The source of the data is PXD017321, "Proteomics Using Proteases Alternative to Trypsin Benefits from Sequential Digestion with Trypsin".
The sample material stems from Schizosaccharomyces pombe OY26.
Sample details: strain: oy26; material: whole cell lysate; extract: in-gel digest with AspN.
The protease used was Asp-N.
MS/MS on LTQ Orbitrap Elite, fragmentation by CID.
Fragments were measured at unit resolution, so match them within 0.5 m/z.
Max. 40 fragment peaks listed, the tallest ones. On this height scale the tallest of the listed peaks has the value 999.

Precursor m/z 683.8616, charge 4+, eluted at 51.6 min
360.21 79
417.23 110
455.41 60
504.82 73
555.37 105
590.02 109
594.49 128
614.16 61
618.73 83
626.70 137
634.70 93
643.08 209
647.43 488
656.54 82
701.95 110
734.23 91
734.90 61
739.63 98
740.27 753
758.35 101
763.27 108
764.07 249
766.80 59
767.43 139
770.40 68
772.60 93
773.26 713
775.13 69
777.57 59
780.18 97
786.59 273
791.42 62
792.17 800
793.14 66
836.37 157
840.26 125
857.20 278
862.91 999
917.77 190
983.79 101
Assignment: TNNLKKTVYLIRHGQAQHNVGPDE (prob. 0.99)
PTMs: none; Molecular formula: C118H190N38O37; Precursor mass error: +0.7 ppm; Intensity explained: 37%; Bond coverage: 9 of 23; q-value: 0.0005; Source protein: Probable phosphatase SPAC5H10.03 (SPAC5H10.03, Q09676); Protein positions: 2-25; Organism: Schizosaccharomyces pombe; Residues whose order the peaks leave open: T1-V8, L10-H13, G14-Q15, A16-Q17, N19-V20, P22-D23
Fragment ions:
m/z 360.21: y3
m/z 417.23: y4
m/z 590.02: b15+++
m/z 701.95: b18+++
m/z 767.43: y7
m/z 770.40: y14-H2O++
m/z 773.26: b20+++
m/z 791.42: b13++
m/z 836.37: y15++
m/z 862.91: b23+++
m/z 917.77: y16++
m/z 983.79: b17++